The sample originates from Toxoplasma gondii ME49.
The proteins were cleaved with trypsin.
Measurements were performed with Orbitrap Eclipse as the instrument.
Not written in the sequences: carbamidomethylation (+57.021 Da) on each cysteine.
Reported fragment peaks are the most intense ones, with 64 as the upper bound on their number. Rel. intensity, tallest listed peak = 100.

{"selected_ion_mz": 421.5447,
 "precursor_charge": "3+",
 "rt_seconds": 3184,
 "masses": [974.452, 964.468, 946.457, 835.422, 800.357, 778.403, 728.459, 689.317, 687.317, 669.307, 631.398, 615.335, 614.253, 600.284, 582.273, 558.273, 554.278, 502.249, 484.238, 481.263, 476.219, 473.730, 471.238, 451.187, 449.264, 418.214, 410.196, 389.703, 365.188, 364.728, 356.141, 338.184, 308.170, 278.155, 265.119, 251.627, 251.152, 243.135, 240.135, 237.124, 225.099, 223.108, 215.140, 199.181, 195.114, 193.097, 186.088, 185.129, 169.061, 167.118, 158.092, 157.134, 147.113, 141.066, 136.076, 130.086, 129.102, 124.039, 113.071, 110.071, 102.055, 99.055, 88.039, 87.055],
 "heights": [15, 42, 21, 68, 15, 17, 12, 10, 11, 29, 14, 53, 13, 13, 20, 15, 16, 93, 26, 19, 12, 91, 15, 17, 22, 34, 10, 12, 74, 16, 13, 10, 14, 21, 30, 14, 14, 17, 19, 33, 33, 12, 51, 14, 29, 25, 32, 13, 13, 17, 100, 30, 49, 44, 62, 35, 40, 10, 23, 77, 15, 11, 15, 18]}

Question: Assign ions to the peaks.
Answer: 147.113 = y1 +K, 278.155 = y2 +M, 365.188 = y3 +S, 502.249 = y4 +H, 251.627 = y4^2+, 615.335 = y5 +L, 308.170 = y5^2+, 778.403 = y6 +Y, 389.703 = y6^2+, 835.422 = y7 +G, 418.214 = y7^2+, 964.468 = y8 +E, 186.088 = b2 +NA, 129.102 = y1-H2O, 130.086 = y1-NH3, 484.238 = y4-H2O, 946.457 = y8-H2O, 473.730 = y8-H2O^2+, 169.061 = b2-NH3, 87.055 = a1, 158.092 = a2, 157.134 = internal-AL-CO, 185.129 = internal-AL, 215.140 = internal-LE-CO, 225.099 = internal-HS, 243.135 = internal-LE, 251.152 = internal-LH, 338.184 = internal-LHS, 356.141 = internal-HSM, 471.238 = internal-GYLH, 102.055 = imm E, 110.071 = imm H, 136.076 = imm Y

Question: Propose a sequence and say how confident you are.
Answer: NALEGYLHSMK [secure, 99%]

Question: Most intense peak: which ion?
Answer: The annotation at m/z 158.092 is a2, which stands for the first 2 residues (NA), charge 1+, minus CO.

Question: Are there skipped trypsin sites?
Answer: No.

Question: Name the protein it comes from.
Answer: Chaperonin protein BiP (TGME49_311720, A0A125YJG5), residues 570 to 580.

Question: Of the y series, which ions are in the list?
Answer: y1, y2, y3, y4, y5, y6, y7 and y8.